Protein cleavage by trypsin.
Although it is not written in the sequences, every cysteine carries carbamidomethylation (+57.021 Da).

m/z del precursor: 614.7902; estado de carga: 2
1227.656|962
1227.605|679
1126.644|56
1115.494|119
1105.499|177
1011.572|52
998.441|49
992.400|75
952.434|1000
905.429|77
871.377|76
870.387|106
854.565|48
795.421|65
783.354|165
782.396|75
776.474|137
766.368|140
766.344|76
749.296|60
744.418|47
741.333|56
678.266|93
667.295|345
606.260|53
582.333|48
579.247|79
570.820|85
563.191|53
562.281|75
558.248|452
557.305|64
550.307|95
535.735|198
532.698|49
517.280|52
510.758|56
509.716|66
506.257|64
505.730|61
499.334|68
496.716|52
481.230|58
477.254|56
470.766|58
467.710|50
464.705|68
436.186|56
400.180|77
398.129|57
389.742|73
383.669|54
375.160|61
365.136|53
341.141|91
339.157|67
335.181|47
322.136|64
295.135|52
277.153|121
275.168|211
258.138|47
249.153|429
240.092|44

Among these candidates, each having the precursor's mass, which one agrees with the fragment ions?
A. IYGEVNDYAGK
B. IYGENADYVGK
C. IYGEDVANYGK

Chosen: A (IYGEVNDYAGK).

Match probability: 99%
Ion assignments: 249.153 a2 | 258.138 y3-NH3 | 275.168 y3 | 277.153 b2 | 400.180 internal GEVN | 467.710 y9-H2O²⁺ | 558.248 y10²⁺ | 562.281 b5 | 667.295 y6 | 766.368 y7 | 952.434 y9 | 1115.494 y10